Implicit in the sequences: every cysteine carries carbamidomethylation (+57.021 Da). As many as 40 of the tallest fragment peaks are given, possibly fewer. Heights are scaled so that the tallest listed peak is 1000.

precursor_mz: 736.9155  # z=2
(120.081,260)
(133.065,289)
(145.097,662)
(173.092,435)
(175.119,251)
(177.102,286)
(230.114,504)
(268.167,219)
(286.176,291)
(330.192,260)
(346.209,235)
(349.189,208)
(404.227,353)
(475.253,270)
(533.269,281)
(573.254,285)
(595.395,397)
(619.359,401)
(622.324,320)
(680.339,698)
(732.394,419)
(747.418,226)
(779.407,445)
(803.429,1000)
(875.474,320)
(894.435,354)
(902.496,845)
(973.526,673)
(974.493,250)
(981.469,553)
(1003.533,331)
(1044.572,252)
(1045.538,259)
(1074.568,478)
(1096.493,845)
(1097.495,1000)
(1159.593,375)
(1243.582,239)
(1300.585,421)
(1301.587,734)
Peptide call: ALTLAQQQPYLAR - very likely
Mods: none | Precursor error: +1.2 ppm | Explained intensity: 15%
Ion assignments: 175.12 [y1], 619.36 [y5], 747.42 [y6], 875.47 [y7], 1003.53 [y8], 1074.57 [y9], 286.18 [b3], 268.17 [b3-H2O]
Probable second peptide in the scan: TAGFDSDVFEGTAR/2 at m/z 736.84, with 173.09 [b2], 230.11 [b3], 404.23 [y4], 533.27 [y5], 680.34 [y6], 779.41 [y7], 894.44 [y8], 981.47 [y9], 1096.49 [y10], 1300.59 [y12]

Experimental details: The sample material stems from Mycobacterium tuberculosis H37Rv. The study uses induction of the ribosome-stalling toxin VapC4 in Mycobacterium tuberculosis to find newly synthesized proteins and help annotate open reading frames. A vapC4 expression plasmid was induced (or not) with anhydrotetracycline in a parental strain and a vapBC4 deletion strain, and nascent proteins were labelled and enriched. The digesting enzyme was trypsin. Data were collected on Orbitrap Eclipse.